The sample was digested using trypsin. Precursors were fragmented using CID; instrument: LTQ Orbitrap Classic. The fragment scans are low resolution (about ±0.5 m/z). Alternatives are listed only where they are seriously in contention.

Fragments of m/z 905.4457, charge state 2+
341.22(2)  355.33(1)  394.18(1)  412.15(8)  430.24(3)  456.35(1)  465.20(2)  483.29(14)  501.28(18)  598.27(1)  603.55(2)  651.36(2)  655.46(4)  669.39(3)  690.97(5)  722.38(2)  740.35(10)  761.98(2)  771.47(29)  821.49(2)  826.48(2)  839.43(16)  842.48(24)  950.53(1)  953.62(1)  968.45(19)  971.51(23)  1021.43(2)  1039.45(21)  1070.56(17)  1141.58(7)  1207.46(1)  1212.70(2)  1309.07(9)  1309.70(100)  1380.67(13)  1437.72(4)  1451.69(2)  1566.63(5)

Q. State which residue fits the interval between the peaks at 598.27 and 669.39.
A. Here the gap is 71.12, a match for alanine (A) with its residue mass of 71.04.

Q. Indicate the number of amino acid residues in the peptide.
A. Peptide length = 19 residues.

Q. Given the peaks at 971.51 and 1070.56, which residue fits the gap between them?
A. Gap: 99.05 | Match: valine (V) | Residue mass: 99.07

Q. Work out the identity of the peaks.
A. {"771.47": "y7", "842.48": "y8", "971.51": "y9", "1070.56": "y10", "1141.58": "y11", "1309.70": "y13", "655.46": "y13^2", "1380.67": "y14", "690.97": "y14^2", "430.24": "b5", "501.28": "b6", "598.27": "b7", "669.39": "b8", "740.35": "b9", "839.43": "b10", "968.45": "b11", "1039.45": "b12", "1437.72": "b16", "1566.63": "b17", "341.22": "b4-18", "412.15": "b5-18", "483.29": "b6-18", "651.36": "b8-18", "722.38": "b9-18", "821.49": "b10-18", "950.53": "b11-18", "1021.43": "b12-18"}

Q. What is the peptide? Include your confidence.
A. SAEAAAPAAVEAPATEEPK
Est. probability: 99%
Could also be: none in contention

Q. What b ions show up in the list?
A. b5, b6, b7, b8, b9, b10, b11, b12, b16 and b17.